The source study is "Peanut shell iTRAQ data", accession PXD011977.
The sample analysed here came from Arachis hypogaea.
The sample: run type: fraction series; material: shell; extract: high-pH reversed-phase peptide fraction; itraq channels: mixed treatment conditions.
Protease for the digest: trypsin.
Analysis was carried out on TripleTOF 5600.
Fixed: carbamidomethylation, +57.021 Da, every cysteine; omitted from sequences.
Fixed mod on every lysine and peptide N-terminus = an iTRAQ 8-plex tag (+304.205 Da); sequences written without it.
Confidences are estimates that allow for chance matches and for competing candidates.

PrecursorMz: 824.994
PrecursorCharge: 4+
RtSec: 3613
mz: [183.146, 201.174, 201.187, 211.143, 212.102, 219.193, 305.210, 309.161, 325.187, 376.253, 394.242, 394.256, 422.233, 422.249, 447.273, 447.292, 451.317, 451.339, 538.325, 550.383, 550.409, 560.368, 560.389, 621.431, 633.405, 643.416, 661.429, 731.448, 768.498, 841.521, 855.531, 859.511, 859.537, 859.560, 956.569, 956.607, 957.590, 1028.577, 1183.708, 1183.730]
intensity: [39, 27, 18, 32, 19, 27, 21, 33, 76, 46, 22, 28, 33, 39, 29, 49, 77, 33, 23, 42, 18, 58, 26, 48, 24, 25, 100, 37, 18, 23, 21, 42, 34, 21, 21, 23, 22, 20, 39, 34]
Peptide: AALTPTPLNPPNLPLVLNSITSFAVK (90%)
Molecular formula: C139[13C]14H254N36[15N]2O41 | Theoretical neutral mass: 3295.9369 Da | Share of listed intensity explained: 52% | Bond coverage: 12 of 25 | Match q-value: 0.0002 | Protein: Tyrosinase copper-binding domain-containing protein (Ahy_B03g063277, A0A444ZWV1) | Protein positions: 433-458 | Order not shown by the fragments: P5-T6, L8-N9, P10-T21
Fragment annotation: y1 451.317; y2 550.383; y3 621.431; y4 768.498; y5 855.531; b1 376.253; b2 447.292; b3 560.368; b4 661.429; b6 859.511; b7 956.569; b9 1183.708; b4-H2O 643.416; b6-H2O 841.521; int NPP 309.161; int PLN 325.187